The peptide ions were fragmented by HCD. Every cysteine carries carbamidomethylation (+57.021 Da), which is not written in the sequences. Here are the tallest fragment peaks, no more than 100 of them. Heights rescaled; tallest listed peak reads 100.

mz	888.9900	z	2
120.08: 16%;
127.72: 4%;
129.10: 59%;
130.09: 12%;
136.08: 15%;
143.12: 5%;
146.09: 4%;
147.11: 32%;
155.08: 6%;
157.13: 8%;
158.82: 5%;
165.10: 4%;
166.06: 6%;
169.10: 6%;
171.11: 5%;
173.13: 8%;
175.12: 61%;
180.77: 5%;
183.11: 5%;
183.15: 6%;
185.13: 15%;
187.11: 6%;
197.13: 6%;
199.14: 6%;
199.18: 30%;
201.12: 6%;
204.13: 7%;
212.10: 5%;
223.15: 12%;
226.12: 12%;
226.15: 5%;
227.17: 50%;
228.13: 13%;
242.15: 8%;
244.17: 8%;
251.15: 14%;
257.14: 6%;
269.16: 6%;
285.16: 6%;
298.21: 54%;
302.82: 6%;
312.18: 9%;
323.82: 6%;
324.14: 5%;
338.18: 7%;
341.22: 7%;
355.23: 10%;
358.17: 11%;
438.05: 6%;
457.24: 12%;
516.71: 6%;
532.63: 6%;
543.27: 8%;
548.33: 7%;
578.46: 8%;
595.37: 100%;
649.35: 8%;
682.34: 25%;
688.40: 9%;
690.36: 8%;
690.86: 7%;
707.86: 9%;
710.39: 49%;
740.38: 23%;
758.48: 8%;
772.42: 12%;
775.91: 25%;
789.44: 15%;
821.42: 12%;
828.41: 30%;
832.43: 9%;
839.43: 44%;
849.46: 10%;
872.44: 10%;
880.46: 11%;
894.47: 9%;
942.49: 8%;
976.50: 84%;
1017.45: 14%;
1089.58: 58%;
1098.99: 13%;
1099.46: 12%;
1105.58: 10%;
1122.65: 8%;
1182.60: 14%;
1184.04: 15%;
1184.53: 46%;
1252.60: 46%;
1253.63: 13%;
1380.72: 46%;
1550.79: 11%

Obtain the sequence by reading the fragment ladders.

Precursor: m/z 888.9900; charge: 2+; neutral mass: 1775.965 Da.

Reading the y ions from the C-terminus, with water plus a proton (19.018) as the start:
y1 175.12: +156.10 = R
y2 312.18: +137.06 = H
y(n) 595.37: +283.19 = an open gap
y(n) 710.39: +115.02 = tentatively D
y(n) 839.43: +129.04 = E
y(n) 976.50: +137.07 = H
y(n) 1089.58: +113.08 = L/I
y(n) 1380.72: +291.14 = a gap consistent with K + Y, or Q + Y
Whole peptide (MH+) minus the last y ion: 396.25 = an open gap

b ladder, starting at 1.007 for a proton, read from the N-terminus:
b2 227.17: +226.16 = tentatively L/I + L/I
b3 298.21: +71.04 = A
b(n) 688.40: +390.19 = an open gap
b(n) 1182.60: +494.20 = an open gap

Across the two ladders, b 298.21 to the complement of y 1380.72: 99.05 = V

Reading, N- to C-terminus: [226.16]AV[291.14]LHE[115.02][283.19]HR (unresolved stretches are given as masses). L is written for L/I.

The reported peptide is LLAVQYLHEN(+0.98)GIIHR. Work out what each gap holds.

LL accounts for the 226.16 gap (calc. 226.168).
QY accounts for the 291.14 gap (calc. 291.122).
N(+0.98) accounts for the 115.02 gap (calc. 115.027).
GII accounts for the 283.19 gap (calc. 283.190).
Total: 1775.968 Da calculated, 1775.965 Da from the precursor.

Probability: 99%
Annotation: 136.08 imm. Y, 143.12 int AV-CO, 157.13 int LA-CO, 171.11 int AV, 175.12 y1, 185.13 int LA, 199.18 a2, 223.15 int LH-CO, 227.17 b2, 228.13 int VQ, 251.15 int LH, 298.21 b3, 312.18 y2, 595.37 y5, 682.34 y11-NH3²⁺, 688.40 b6, 690.86 y11²⁺, 710.39 y6, 740.38 y12²⁺, 775.91 y13²⁺, 821.42 y7-H2O, 839.43 y7, 976.50 y8, 1089.58 y9, 1182.60 b10, 1380.72 y11, 1550.79 y13